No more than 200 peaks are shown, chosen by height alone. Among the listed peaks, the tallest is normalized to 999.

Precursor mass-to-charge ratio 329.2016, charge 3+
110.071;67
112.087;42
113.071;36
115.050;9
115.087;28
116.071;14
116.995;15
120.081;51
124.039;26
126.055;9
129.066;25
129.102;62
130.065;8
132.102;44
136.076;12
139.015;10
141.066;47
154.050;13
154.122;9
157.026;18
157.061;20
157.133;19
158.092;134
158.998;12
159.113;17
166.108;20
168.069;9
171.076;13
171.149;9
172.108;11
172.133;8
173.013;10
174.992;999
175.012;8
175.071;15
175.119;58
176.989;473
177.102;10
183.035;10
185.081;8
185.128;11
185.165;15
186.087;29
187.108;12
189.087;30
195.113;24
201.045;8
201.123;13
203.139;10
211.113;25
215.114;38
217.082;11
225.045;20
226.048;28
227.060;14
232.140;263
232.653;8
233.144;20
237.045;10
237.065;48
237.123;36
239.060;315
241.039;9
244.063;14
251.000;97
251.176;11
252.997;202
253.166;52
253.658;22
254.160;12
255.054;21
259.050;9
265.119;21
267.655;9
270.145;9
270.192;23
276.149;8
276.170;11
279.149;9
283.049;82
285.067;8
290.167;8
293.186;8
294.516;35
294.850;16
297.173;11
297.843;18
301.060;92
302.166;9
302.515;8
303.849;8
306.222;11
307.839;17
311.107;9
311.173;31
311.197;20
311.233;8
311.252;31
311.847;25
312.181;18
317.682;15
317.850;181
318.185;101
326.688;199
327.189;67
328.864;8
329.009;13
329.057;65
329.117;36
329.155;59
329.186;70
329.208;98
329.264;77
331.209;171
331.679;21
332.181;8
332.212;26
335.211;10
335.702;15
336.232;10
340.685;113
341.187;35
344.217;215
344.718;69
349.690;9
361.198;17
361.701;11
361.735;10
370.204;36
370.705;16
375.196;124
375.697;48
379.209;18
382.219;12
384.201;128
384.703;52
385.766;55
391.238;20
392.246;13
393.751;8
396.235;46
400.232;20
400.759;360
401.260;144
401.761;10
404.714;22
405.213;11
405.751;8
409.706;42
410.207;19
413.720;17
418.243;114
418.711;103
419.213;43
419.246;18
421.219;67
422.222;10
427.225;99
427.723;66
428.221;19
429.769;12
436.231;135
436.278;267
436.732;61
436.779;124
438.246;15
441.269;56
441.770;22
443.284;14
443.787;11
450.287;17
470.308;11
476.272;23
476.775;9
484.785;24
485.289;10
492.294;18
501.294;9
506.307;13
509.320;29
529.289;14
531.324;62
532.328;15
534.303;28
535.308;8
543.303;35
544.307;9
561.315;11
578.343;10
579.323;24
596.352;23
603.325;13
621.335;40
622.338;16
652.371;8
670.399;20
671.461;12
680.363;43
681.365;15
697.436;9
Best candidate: NALRLSVGR (99%)
Formula: C41H76N16O12; Precursor mass error: +0.1 ppm; Cleavages seen: 8 of 8; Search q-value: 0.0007; Source protein: Selenocysteine lyase (SCLY, Q96I15); Taxon: Homo sapiens; Observed mass: 984.583 Da
Fragment annotation: imm. R-NH3 at 112.087 | a2 at 158.092 | y3++ at 166.108 | y1 at 175.119 | b2 at 186.087 | y2-NH3 at 215.114 | y2 at 232.140 | y2 isotope at 233.144 | b5-NH3++ at 276.170 | y3 at 331.209 | y3 isotope at 332.212 | y6-H2O++ at 335.211 | y6-NH3++ at 335.702 | y6++ at 344.217 | y6++ isotope at 344.718 | y7-NH3++ at 392.246 | y4-H2O at 400.232 | y7++ at 400.759 | y7++ isotope at 401.260 | y7++ 2nd isotope at 401.761 | y4 at 418.243 | y4 isotope at 419.246 | y8++ at 436.278 | y8++ isotope at 436.779 | b4-NH3 at 438.246 | internal LRLS at 470.308 | y5 at 531.324 | y5 isotope at 532.328 | y6-NH3 at 670.399

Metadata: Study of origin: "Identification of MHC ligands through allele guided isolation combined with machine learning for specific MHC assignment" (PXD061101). The biological source of the sample is Homo sapiens. No digest: the peptides were measured without adding a protease. Peptides were fragmented with HCD and the spectra were recorded on Q Exactive.